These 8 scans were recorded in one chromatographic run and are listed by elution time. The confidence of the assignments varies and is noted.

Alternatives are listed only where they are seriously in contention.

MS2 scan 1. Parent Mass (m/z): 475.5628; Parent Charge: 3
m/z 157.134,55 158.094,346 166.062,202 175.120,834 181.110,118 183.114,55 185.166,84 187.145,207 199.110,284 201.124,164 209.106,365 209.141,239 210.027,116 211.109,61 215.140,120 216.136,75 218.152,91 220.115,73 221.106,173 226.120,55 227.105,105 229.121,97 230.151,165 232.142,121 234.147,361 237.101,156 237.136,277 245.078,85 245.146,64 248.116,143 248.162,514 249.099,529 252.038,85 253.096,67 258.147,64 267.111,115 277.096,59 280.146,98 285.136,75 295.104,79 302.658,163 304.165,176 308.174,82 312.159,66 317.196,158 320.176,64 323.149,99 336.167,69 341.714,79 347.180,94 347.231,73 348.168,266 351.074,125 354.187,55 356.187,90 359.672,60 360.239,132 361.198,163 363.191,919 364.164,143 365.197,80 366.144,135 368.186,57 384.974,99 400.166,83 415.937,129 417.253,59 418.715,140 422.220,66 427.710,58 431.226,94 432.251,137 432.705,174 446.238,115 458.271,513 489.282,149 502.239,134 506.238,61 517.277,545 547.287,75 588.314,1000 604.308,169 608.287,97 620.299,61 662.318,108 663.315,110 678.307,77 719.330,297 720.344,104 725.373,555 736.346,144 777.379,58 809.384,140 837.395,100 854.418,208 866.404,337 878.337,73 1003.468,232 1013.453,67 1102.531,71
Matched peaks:
y1	175.120
y2	304.165
y3	489.282
y3++	245.146
y4	604.308
y4++	302.658
y5	719.330
y6	866.404
y7	1003.468
y7++	502.239
y8	1102.531
y8+++	368.186
y9++	620.299
b3	323.149
b4	422.220
b5++	280.146
a2	158.094
Candidates, best first:
1. NAHVHFDDK[Carbamidomethyl]ER (strong, 90%)
Theoretical neutral mass: 1423.6593 Da | Precursor error: +5.1 ppm

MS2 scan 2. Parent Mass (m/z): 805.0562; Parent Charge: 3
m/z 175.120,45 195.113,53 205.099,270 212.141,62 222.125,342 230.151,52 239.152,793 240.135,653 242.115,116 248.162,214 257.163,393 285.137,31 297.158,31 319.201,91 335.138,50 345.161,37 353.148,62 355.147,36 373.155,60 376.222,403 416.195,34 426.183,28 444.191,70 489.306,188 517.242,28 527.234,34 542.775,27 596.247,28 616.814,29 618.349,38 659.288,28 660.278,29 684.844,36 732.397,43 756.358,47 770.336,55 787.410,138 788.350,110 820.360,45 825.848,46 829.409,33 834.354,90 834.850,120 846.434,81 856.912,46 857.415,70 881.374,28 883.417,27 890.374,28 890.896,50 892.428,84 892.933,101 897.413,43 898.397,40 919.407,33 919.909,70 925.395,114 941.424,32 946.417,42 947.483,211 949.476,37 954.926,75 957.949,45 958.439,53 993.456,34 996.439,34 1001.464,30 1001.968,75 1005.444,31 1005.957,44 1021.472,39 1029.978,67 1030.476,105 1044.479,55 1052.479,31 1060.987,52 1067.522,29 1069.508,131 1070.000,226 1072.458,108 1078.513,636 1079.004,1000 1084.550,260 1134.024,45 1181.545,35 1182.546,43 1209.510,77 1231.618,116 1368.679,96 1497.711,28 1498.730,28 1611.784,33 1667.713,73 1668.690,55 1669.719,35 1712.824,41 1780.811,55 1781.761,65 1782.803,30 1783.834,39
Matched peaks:
y2	248.162
y3	319.201
y4	376.222
y5	489.306
y6	618.349
y7	732.397
y8	846.434
y9	947.483
y10	1084.550
y10++	542.775
y11	1231.618
y12	1368.679
y12++	684.844
y13	1497.711
y14	1611.784
y15	1712.824
y15++	856.912
y16	1783.834
y16++	892.428
y17++	957.949
y18++	1001.464
y19++	1029.978
y20++	1078.513
b2	257.163
b10	1044.479
b11	1181.545
y2-H2O	230.151
y8-NH3	829.409
y10-NH3	1067.522
y16-H2O++	883.417
y19-NH3++	1021.472
y20-H2O++	1069.508
y20-NH3++	1070.000
y21-NH3++	1134.024
b2-H2O	239.152
b2-NH3	240.135
internal PGS	242.115
internal HF	285.137
internal PGSM	373.155
internal PGSMA	444.191
y15++ 13C	857.415
y16++ 13C	892.933
y18++ 13C	1001.968
y19++ 13C	1030.476
b11 13C	1182.546
Candidates, best first:
1. KQPGSMATNEHFHTNNEIGATK with an M+1 precursor (very strong, 99%)
Theoretical neutral mass: 2411.1288 Da

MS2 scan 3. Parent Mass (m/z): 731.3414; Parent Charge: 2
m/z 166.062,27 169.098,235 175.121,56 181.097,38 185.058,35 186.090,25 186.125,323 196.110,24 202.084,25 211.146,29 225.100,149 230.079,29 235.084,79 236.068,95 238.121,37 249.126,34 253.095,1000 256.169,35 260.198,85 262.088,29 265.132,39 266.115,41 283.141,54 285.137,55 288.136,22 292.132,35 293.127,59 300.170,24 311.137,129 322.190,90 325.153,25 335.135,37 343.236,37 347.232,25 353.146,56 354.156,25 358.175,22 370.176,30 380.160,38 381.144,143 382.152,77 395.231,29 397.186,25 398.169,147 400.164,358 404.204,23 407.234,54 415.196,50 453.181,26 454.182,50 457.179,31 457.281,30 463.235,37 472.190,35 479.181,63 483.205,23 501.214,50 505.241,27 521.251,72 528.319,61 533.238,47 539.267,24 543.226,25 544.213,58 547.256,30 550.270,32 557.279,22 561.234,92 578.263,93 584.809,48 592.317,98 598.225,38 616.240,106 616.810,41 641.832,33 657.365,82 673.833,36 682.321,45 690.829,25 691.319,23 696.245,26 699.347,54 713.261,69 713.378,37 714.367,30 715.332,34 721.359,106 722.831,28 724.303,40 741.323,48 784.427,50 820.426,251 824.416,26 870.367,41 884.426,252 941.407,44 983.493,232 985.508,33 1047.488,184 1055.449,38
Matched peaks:
y2	260.198
y3	407.234
y5	592.317
y6	721.359
y7	884.426
y8	1047.488
y9++	616.810
y10++	673.833
b2	230.079
b3	415.196
b4	578.263
b5	741.323
b6	870.367
b7	941.407
b8	1055.449
y3-CH4SO	343.236
y4-CH4SO	457.281
y5-CH4SO	528.319
y6-CH4SO	657.365
y7-CH4SO	820.426
y8-CH4SO	983.493
y9-CH4SO++	584.809
y10-CH4SO++	641.832
b3-H2O	397.186
b3-NH3	398.169
b4-NH3	561.234
b5-NH3	724.303
a2	202.084
a4	550.270
prec-CH4SO++	699.347
prec-NH3++	722.831
internal NK[Carbamidomethyl]Y	463.235
Candidates, best first:
1. DNK[Carbamidomethyl]YYEANM[Oxidation]IK (moderate, 75%)
2. something unlisted (very weak, 25%)

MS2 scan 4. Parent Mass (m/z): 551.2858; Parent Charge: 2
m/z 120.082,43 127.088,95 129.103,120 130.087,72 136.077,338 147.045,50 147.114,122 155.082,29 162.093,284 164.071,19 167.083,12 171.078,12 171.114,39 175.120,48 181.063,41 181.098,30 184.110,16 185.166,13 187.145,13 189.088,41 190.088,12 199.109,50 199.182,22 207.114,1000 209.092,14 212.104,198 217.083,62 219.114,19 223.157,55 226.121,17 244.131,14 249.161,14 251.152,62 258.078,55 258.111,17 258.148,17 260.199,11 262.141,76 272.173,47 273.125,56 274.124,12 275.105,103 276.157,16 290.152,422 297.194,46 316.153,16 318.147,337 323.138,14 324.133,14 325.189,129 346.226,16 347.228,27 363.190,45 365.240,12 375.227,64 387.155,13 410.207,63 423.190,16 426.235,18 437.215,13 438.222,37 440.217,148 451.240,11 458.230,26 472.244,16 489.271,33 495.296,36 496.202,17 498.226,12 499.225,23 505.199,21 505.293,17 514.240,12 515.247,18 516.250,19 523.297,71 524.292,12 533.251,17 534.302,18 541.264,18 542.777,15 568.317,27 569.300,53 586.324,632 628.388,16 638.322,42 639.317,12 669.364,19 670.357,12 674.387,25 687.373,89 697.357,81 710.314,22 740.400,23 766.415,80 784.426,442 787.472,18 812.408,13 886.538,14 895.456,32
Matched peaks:
y1	147.114
y2	262.141
y3	375.227
y4	489.271
y5	586.324
y6	687.373
y7	784.426
b1	190.088
b2	318.147
b4	516.250
y1-H2O	129.103
y1-NH3	130.087
y2-H2O	244.131
y4-NH3	472.244
y5-H2O	568.317
y5-NH3	569.300
y6-H2O	669.364
y7-H2O	766.415
y8-NH3	895.456
b4-NH3	499.225
b6-NH3	710.314
a1	162.093
a2	290.152
prec-NH3++	542.777
internal PT-CO	171.114
internal PT-H2O	181.098
internal PN-CO	184.110
internal PT	199.109
internal PN	212.104
internal QP	226.121
internal PNI	325.189
internal PTPN	410.207
internal TPNI	426.235
internal PNID	440.217
internal PTPNID	638.322
imm Y	136.077
Candidates, best first:
1. [Delta:H(2)C(2)]-YQPTPNIDK (strong, 90%)
Theoretical neutral mass: 1100.5502 Da | Precursor error: +6.2 ppm

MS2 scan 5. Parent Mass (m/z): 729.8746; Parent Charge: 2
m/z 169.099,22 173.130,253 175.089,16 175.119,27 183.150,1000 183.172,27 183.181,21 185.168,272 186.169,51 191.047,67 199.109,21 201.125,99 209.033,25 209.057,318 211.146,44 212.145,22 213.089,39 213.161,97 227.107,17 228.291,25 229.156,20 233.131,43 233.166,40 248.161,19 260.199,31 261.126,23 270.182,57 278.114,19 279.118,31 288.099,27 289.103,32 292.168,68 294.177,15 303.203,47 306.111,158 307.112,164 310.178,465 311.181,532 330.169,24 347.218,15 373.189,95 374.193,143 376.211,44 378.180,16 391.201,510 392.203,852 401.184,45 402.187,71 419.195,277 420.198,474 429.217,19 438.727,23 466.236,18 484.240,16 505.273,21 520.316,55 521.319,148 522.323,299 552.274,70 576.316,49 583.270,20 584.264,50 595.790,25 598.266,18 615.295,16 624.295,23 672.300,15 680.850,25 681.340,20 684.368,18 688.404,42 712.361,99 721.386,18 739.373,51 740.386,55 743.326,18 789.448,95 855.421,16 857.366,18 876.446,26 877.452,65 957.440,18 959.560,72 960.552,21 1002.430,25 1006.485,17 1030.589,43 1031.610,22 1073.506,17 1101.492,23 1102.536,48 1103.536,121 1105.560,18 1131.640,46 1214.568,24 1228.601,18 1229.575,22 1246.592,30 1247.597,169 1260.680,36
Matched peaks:
y3	303.203
y4	505.273
y5	576.316
y6	739.373
y7	876.446
y7++	438.727
y9	1102.536
y11	1246.592
b2	213.161
b3	270.182
y2-NH3	229.156
y11-NH3	1229.575
y11-NH3++	615.295
a2	185.168
Candidates, best first:
1. VIGSPEHYAW[Oxidation]GVK (very weak, 35%)
2. something unlisted (moderate, 65%)

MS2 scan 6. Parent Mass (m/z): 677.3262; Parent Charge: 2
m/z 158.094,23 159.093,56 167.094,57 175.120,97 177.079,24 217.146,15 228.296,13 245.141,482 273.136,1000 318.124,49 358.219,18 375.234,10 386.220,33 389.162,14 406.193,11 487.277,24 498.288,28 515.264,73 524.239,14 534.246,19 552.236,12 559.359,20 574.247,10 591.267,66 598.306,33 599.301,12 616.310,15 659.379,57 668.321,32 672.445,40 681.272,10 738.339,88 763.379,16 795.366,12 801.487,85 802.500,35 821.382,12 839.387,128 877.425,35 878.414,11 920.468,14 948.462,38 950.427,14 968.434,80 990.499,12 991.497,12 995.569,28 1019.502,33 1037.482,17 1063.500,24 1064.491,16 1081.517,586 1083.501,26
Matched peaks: none made
Candidates, best first: unknown

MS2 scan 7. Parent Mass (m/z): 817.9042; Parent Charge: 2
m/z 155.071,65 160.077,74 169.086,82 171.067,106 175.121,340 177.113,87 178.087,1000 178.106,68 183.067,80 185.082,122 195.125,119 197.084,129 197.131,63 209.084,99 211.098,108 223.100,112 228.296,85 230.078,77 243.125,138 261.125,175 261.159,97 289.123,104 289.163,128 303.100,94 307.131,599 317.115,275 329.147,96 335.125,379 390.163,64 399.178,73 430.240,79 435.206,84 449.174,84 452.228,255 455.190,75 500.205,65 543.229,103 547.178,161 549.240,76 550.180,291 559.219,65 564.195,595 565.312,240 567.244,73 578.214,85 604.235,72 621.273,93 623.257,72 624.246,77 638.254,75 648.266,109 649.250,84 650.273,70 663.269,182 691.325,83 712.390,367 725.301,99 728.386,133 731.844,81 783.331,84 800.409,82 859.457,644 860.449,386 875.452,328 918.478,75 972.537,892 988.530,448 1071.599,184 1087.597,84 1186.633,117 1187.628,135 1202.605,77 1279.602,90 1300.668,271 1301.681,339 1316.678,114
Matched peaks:
y1	175.121
y2	289.163
y3	452.228
y4	565.312
y5	712.390
y6	859.457
y7	972.537
y8	1071.599
y9	1186.633
y10	1300.668
b2	335.125
b3	449.174
b4	564.195
b5	663.269
y3-NH3	435.206
b2-H2O	317.115
b4-NH3	547.178
a1	178.087
a2	307.131
internal ND	230.078
internal NDV	329.147
y9 13C	1187.628
y10 13C	1301.681
Candidates, best first:
1. [Acetyl]-YENDVLFFIYNR (moderate, 80%)
2. something unlisted (very weak, 20%)

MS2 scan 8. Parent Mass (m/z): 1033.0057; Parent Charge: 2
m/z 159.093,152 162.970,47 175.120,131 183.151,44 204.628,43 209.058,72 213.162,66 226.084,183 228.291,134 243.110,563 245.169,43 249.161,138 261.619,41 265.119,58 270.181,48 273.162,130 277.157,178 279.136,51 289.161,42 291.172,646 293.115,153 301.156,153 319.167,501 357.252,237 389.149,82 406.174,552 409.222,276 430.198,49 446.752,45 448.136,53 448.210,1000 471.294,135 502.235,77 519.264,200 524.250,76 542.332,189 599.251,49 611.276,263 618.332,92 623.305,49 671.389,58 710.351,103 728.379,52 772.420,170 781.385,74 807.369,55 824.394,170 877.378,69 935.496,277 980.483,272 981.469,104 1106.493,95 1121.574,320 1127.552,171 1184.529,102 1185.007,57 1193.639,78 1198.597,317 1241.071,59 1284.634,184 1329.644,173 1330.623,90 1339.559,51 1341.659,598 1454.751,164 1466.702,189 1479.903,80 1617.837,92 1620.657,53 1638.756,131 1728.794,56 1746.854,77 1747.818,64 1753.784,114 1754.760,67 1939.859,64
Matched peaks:
y3	357.252
y4	471.294
y5	542.332
y6	671.389
y7	772.420
y8	935.496
y9	1121.574
y10	1284.634
y11	1341.659
y12	1454.751
y14	1746.854
b2	319.167
b3	448.210
b4	611.276
b6	781.385
b2-H2O	301.156
b3-H2O	430.198
a2	291.172
internal YL-CO	249.161
internal YT	265.119
internal YL	277.157
internal YE	293.115
imm W	159.093
Candidates, best first:
1. [Acetyl]-LYEYLGYWYTEANPLK (moderate, 75%)
2. something unlisted (very weak, 25%)

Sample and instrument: Sample organism: Bombyx mori. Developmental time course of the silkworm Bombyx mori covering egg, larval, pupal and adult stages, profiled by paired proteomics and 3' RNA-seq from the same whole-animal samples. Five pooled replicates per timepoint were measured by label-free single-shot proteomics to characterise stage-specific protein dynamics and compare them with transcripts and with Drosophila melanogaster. The sample: material: whole animal; time: egg, freshly laid (white); stage: egg. The sample was digested using trypsin. Peptides were fragmented with HCD and the spectra were recorded on Orbitrap Exploris 480.